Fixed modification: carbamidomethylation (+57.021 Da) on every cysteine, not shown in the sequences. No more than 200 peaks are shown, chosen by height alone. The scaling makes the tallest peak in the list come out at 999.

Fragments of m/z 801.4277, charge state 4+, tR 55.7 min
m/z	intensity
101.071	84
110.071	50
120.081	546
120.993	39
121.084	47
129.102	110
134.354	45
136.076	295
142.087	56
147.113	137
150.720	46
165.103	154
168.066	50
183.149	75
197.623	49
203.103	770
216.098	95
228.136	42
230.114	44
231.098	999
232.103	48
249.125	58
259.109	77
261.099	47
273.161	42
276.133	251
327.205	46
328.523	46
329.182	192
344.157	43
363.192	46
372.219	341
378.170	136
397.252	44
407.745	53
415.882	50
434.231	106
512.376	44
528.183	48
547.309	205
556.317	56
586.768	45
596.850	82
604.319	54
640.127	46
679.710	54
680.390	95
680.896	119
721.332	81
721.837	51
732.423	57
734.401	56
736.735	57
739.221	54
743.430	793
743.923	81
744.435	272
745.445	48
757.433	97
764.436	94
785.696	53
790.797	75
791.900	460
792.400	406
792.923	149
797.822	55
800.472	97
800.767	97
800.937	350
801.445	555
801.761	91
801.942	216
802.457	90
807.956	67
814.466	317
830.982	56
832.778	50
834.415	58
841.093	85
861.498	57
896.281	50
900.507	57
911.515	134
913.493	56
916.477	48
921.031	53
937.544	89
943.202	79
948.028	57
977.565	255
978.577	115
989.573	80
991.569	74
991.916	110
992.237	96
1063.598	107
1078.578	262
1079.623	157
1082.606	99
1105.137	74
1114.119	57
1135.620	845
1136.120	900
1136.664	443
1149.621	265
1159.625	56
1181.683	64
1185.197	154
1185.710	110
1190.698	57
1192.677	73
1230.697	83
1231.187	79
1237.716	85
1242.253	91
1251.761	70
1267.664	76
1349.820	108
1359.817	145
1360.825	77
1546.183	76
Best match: TEFQTNLVPYPRIHFPLATYAPVISAEK
Est. probability: 90%
PTMs: none; Precursor mass error: -1.4 ppm; Bonds covered: 12 of 27; Precursor neutral mass: 3201.682 Da
What each peak is: 101.071 [imm(Q)] | 110.071 [imm(H)] | 120.081 [imm(F)] | 121.084 [imm(F) M+1] | 129.102 [y1-H2O] | 136.076 [imm(Y)] | 147.113 [y1] | 203.103 [a2] | 216.098 [internal TN] | 228.136 [internal NL] | 230.114 [internal QT] | 231.098 [b2] | 232.103 [b2 M+1] | 276.133 [internal FQ] | 327.205 [internal NLV] | 329.182 [y3-H2O] | 344.157 [internal QTN] | 372.219 [y7²⁺] | 378.170 [b3] | 407.745 [y8²⁺] | 434.231 [y4] | 547.309 [y5] | 680.390 [y13²⁺] | 680.896 [y13²⁺ M+1] | 743.430 [y7] | 744.435 [y7 M+1] | 745.445 [y7 M+2] | 757.433 [y20³⁺] | 814.466 [y8] | 834.415 [b7] | 948.028 [y17-H2O²⁺] | 1078.578 [y10] | 1135.620 [y20²⁺] | 1136.120 [y20²⁺ M+1] | 1149.621 [y11]

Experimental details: Taxonomy: Homo sapiens. MS/MS fragmentation: HCD.